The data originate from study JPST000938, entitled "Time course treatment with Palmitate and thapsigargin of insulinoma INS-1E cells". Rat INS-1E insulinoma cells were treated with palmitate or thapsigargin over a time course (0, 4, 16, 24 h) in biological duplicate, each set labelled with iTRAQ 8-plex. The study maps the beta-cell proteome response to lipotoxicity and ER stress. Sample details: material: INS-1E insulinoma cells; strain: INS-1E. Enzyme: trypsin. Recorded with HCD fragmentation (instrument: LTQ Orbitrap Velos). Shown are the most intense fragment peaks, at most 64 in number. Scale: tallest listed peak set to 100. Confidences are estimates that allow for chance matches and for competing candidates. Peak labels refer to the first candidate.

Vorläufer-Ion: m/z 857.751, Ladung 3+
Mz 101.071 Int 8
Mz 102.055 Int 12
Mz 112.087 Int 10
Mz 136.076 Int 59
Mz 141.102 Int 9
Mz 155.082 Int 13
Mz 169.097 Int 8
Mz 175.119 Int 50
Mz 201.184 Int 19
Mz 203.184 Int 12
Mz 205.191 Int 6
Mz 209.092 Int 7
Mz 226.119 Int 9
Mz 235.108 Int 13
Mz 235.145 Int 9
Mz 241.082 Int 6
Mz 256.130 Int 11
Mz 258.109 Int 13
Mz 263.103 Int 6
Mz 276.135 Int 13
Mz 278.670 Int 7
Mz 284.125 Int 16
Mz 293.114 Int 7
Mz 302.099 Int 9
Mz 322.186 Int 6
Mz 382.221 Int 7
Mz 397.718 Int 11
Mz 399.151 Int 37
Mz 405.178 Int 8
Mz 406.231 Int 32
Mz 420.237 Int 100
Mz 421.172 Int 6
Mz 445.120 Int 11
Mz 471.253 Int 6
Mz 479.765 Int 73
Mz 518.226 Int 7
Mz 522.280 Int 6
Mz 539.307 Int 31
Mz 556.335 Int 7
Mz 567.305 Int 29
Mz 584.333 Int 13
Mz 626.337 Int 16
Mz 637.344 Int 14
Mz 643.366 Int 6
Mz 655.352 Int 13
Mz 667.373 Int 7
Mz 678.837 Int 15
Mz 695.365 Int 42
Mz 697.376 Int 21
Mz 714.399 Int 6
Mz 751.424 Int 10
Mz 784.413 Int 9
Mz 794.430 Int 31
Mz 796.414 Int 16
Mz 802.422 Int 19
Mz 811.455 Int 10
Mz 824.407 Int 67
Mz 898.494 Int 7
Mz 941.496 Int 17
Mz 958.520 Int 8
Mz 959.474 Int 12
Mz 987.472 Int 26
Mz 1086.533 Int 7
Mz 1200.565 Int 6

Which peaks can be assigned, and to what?
- 175.119: y1 +R
- 556.335: y4 +PQR
- 278.670: y4 2+
- 643.366: y5 +S
- 322.186: y5 2+
- 714.399: y6 +A
- 811.455: y7 +P
- 406.231: y7 2+
- 958.520: y8 +F
- 479.765: y8 2+
- 678.837: y12 2+
- 420.237: b1 +[iTRAQ8plex]-D
- 567.305: b2 +F
- 695.365: b3 +Q
- 824.407: b4 +E
- 987.472: b5 +Y
- 1086.533: b6 +V
- 626.337: y5-NH3
- 697.376: y6-NH3
- 794.430: y7-NH3
- 397.718: y7-NH3 2+
- 941.496: y8-NH3
- 471.253: y8-NH3 2+
- 539.307: a2
- 667.373: a3
- 796.414: a4
- 959.474: a5
- 141.102: internal PA-CO
- 155.082: internal PG
- 169.097: internal PA
- 226.119: internal PQ
- 235.108: internal DF-CO
- 256.130: internal PAS
- 258.109: internal QE
- 263.103: internal DF
- 276.135: internal FQ
- 284.125: internal EPG
- 293.114: internal EY
- 302.099: internal GED
- 382.221: internal PQR
- 399.151: internal PGED
- 405.178: internal FQE
- 421.172: internal QEY
- 637.344: internal PASPQR
- 101.071: immonium Q
- 102.055: immonium E
- 112.087: immonium R-NH3
- 136.076: immonium Y

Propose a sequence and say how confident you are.
#1 [iTRAQ8plex]-DFQEYVEPGEDFPASPQRR (99%)

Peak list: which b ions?
b1, b2, b3, b4, b5 and b6.

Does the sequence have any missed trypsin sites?
Yes, 1: after R18.